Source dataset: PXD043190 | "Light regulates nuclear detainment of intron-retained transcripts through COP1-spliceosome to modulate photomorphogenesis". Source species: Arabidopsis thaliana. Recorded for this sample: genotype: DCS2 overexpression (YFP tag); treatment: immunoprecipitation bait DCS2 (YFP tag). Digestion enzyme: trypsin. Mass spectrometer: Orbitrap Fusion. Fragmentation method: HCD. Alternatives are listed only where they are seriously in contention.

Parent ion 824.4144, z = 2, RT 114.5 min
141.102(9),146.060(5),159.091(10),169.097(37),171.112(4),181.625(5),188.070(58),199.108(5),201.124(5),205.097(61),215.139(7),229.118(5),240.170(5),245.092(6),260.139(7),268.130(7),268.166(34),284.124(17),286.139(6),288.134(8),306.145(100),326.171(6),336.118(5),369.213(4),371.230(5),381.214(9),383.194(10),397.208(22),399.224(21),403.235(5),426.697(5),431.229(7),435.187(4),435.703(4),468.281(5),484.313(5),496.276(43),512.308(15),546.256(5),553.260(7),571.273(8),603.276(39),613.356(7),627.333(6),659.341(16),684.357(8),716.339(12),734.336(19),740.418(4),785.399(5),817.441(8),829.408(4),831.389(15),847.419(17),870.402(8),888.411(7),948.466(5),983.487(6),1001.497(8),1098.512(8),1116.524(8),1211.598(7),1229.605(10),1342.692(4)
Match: LDPAVYGDPTSLITW
Probability: 0.99
Modified residues: none
Molecular formula: C77H114N16O24
Error: -3.0 ppm
Share of listed intensity explained: 70%
Cleavages seen: 10 of 14
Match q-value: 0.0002
Termini: one end was not made by the enzyme
Residues the ladder does not order: L1-D2, G7-D8, P9-S11
Peak assignments: int. PA-CO at 141.102 | imm. W at 159.091 | int. PA at 169.097 | int. AV at 171.112 | int. PT at 199.108 | a2+ at 201.124 | y1+ at 205.097 | int. IT at 215.139 | b2+ at 229.118 | int. PTS-H2O at 268.130 | int. PAV at 268.166 | int. DPA at 284.124 | int. PTS at 286.139 | y2-H2O+ at 288.134 | y2+ at 306.145 | b3+ at 326.171 | int. YGD at 336.118 | a4+ at 369.213 | int. DPAV at 383.194 | b4+ at 397.208 | int. PTSL at 399.224 | int. PAVY at 431.229 | int. VYGD at 435.187 | a5+ at 468.281 | b5+ at 496.276 | int. PTSLI at 512.308 | int. PAVYGD at 603.276 | int. PTSLIT at 613.356 | b6+ at 659.341 | y7+ at 817.441 | b8+ at 831.389 | b11-H2O+ at 1098.512 | b11+ at 1116.524 | b12-H2O+ at 1211.598 | b12+ at 1229.605 | b13+ at 1342.692